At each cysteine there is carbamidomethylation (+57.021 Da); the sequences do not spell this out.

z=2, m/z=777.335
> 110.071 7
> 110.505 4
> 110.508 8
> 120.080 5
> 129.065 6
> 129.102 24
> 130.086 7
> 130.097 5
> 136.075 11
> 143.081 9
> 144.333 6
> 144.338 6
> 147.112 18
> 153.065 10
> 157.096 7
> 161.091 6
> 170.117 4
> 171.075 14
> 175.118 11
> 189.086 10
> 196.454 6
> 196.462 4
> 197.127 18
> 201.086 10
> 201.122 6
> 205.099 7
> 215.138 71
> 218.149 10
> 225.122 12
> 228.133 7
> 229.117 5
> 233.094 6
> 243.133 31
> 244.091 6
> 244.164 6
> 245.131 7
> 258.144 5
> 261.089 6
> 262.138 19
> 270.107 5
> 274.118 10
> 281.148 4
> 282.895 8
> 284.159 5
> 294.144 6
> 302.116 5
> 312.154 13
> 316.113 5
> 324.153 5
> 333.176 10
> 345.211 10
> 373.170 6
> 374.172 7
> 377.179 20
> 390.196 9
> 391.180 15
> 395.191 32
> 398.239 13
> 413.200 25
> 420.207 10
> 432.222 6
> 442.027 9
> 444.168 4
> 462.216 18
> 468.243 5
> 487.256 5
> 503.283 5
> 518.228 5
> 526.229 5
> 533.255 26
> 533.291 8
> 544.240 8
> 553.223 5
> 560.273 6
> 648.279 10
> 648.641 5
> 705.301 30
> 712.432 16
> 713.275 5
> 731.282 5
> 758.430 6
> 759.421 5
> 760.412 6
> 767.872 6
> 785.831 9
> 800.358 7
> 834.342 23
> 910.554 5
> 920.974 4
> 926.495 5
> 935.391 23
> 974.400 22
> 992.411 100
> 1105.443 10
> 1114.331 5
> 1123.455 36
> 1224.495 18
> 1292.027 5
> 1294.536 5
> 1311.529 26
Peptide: ELSTMGTEGDAAEDK [99%]
Elemental formula: C61H100N16O29S
Monoisotopic mass: 1552.6563 Da
Neutral mass: 1552.655 Da
Peak identities:
ion	m/z
y10+	992.411
a2+	215.138
y11+	1123.455
b2+	243.133
y7+	705.301
y5+	533.255
y13+	1311.529
b4-H2O+	413.200
y1-H2O+	129.102
y8+	834.342
y9+	935.391
y10-H2O+	974.400
y2+	262.138
y4+	462.216
y1+	147.112
y12+	1224.495
y3+	391.180
int(ST-H2O)	171.075
b3-H2O+	312.154
b2-H2O+	225.122
int(ST)	189.086
y6+	648.279
y11-H2O+	1105.443
int(AE)	201.086
int(AA)	143.081
b5-H2O+	544.240
y1-NH3+	130.086
int(TM-CO)	205.099
int(LS)	201.122
y3-H2O+	373.170
int(GDA)	244.091
int(ST-CO)	161.091
int(TM)	233.094
int(AED)	316.113
y11-H2O++	553.223

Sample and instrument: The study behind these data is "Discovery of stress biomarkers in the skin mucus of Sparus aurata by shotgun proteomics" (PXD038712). Sampled organism(s): Sparus aurata. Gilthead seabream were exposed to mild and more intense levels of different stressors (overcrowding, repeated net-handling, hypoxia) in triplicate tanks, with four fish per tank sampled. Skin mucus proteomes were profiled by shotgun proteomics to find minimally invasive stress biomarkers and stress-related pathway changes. Sample details: material: skin mucus; treatment: hypoxia. Proteolysis: trypsin. Note that the instrument was Q Exactive.